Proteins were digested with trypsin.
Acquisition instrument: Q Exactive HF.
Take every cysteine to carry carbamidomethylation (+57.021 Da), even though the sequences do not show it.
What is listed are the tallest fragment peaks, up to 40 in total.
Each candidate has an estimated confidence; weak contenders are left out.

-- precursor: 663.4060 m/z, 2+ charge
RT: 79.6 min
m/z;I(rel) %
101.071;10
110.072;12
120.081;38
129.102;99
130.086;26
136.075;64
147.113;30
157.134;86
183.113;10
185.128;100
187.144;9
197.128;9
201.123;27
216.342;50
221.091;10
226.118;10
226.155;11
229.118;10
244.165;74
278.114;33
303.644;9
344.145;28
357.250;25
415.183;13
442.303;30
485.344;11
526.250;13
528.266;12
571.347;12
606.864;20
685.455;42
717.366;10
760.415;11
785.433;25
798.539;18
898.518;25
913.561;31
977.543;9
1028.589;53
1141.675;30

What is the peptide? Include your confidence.
LALDDISLKLPK, probability 99%

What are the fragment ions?
y1 = 147.113, y2 = 244.165, y3 = 357.250, y4 = 485.344, y6 = 685.455, y7 = 798.539, y8 = 913.561, y9 = 1028.589, y10 = 1141.675, y10^2 = 571.347, y11^2 = 606.864, b2 = 185.128, b5 = 528.266, y1-H2O = 129.102, y1-NH3 = 130.086, y2-H2O = 226.155, a2 = 157.134, int(IS-H2O) = 183.113, int(IS) = 201.123, int(LD) = 229.118, int(LDD) = 344.145, int(ALDD) = 415.183, int(ISLK) = 442.303

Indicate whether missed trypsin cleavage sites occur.
1, on the C-terminal side of K9.

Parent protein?
ABC transporter ATP-binding protein (IGS65_002335, A0AAX1K3Q0), residues 21 to 32.

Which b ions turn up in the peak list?
b2 and b5.

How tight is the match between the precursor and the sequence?
The m/z calculates to 663.4056, so the error is +0.6 ppm.